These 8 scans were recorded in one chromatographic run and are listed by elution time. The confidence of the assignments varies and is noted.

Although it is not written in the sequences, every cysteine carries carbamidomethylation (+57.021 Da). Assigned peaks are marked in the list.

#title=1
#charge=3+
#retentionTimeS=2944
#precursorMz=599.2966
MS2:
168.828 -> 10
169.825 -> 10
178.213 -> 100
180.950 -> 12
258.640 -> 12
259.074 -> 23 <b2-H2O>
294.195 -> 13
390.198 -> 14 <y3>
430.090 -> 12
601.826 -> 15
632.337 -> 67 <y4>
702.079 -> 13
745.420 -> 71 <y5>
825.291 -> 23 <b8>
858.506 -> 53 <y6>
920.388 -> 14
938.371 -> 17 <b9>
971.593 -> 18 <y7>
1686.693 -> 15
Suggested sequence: EM[Oxidation]SGSTSELLIK[GG]ENK
Estimated probability: 90%

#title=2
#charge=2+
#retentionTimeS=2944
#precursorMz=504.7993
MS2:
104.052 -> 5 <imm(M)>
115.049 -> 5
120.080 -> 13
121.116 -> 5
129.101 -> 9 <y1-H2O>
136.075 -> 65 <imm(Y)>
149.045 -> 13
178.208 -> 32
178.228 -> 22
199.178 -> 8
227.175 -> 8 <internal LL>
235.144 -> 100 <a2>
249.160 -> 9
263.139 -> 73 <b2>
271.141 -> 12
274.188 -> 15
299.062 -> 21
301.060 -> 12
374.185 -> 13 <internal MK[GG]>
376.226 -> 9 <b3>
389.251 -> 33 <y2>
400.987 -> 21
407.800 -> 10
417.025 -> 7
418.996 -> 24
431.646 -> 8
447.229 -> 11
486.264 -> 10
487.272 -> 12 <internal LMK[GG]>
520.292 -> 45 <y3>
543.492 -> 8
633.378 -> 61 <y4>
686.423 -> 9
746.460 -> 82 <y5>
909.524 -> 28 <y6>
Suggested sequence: VYLLMK[GG]K
Estimated probability: 90%
Next best: VYLLMKK[GG] (10%)

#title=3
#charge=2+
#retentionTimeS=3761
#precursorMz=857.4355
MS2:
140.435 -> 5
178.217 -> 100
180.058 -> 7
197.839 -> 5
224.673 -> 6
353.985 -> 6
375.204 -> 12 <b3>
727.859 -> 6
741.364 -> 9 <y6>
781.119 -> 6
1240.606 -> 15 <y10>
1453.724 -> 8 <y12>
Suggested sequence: FINVGEK[GG]AYSCALK
Estimated probability: 90%

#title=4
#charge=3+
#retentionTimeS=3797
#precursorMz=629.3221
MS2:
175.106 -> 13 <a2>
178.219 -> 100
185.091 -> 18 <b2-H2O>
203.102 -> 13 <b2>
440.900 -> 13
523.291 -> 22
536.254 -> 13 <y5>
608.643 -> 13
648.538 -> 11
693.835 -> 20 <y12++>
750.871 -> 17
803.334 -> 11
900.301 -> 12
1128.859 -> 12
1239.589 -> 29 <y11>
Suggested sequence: TTALIFSSGK[GG]MVCTGAK
Estimated probability: 90%

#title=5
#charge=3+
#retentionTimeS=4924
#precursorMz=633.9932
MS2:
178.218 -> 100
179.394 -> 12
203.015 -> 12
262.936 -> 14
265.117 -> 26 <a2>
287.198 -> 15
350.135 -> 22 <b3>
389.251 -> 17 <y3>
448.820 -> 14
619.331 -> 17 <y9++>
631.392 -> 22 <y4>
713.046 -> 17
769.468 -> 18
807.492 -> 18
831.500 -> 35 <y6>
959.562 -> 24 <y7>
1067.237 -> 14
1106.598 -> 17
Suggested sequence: YEGVVDMFQTVK[GG]TLR
Estimated probability: 90%

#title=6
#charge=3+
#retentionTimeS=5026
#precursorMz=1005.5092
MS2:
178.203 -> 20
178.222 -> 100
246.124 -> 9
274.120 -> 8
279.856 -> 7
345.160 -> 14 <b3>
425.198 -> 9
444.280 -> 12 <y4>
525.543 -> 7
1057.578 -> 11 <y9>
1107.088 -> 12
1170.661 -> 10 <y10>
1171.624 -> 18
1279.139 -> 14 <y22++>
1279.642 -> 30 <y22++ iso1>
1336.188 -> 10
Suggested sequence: LACLSEEGNEIESGK[GG]IIFSEHLPLSK
Estimated probability: 60%

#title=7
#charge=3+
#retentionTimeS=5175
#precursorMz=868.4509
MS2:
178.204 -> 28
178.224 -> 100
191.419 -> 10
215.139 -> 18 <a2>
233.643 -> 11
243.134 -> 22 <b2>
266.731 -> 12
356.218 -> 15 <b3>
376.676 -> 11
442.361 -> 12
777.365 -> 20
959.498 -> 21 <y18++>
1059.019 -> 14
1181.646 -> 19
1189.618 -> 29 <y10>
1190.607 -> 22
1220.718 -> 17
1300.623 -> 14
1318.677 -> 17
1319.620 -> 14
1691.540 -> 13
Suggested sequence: ELLMAQGLSASALEGLK[GG]TEEGSVR
Estimated probability: 90%

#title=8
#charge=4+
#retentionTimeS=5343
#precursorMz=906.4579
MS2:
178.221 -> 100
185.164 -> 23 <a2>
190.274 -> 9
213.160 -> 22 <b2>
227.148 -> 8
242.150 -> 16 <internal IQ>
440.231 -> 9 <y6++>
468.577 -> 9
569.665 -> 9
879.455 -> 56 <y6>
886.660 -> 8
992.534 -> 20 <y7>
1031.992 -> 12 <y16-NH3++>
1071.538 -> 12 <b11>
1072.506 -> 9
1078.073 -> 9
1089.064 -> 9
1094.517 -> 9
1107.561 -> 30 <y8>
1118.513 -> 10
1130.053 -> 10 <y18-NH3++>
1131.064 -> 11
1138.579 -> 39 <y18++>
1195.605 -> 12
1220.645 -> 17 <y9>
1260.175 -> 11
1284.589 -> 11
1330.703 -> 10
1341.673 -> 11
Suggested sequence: LVIQSTGGGEEYLPVSHTCFNLLDLPK[GG]YTEK
Estimated probability: 60%

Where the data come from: Biological source: Homo sapiens. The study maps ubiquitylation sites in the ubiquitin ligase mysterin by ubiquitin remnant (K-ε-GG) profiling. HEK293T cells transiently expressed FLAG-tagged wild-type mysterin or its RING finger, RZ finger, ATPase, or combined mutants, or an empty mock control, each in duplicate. The sample: strain: HEK293T; material: cells; extract: K-ε-GG ubiquitin remnant peptide enrichment. Digest: trypsin. Recorded with HCD fragmentation (instrument: Orbitrap Fusion Lumos).